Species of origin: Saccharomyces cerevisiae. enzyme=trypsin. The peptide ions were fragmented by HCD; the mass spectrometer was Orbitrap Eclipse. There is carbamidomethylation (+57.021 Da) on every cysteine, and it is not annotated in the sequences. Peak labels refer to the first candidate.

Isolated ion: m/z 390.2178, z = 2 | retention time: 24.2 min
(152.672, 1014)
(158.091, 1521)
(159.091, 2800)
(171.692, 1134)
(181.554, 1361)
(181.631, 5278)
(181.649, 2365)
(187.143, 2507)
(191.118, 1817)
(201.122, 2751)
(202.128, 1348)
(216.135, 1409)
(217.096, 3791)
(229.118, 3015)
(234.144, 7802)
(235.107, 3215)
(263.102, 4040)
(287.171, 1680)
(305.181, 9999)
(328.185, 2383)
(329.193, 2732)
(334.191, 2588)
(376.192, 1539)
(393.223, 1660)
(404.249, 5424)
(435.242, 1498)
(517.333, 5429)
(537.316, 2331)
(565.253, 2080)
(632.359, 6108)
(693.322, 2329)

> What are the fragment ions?
234.144 y2+ +SK
305.181 y3+ +A
404.249 y4+ +V
517.333 y5+ +L
632.359 y6+ +D
263.102 b2+ +FD
216.135 y2-H2O+
287.171 y3-H2O+
235.107 a2+
201.122 internal DL-CO
229.118 internal DL
328.185 internal DLV

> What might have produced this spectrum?
1. FDLVASK 99%

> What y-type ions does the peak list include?
y2, y3, y4, y5 and y6.

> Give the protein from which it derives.
Large ribosomal subunit protein mL46 (MRPL17, P36528), residues 241 to 247.